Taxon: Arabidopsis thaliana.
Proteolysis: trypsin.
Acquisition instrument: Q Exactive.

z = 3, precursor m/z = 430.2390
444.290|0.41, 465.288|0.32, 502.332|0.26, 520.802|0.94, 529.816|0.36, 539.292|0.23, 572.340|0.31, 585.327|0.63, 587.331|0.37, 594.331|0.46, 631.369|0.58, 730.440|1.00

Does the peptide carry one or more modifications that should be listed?
No, there is none to report.

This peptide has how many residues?
Residue count: 11.

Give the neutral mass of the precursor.
(m/z − 1.00728) × 3 = 1287.695 Da.

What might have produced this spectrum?
  TEEAKVEELIK | very high, 99%

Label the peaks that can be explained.
465.288 (y8^2), 502.332 (y4), 520.802 (y9-H2O^2), 529.816 (y9^2), 585.327 (y10-H2O^2), 594.331 (y10^2), 631.369 (y5), 730.440 (y6)